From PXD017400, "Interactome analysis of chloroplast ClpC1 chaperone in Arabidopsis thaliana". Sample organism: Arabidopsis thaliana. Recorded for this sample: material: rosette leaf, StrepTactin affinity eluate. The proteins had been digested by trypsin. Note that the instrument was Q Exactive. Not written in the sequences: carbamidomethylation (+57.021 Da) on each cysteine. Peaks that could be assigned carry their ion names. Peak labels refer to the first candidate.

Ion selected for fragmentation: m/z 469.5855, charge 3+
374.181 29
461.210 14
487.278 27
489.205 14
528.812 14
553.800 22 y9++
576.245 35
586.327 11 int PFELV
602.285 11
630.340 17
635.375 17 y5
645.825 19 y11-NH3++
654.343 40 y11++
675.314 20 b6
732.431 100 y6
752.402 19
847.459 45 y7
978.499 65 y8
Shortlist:
- VSNKMDPFELVK	0.99
Molecular formula: C63H103N15O19S; Precursor mass error: +5.1 ppm; Matched intensity: 66%; Bond coverage: 6 of 11; From protein: Phospho-2-dehydro-3-deoxyheptonate aldolase 1, chloroplastic (DHS1, P29976); Organism: Arabidopsis thaliana; Observed mass: 1405.735 Da; Order taken from the database: S2-N3, F8-K12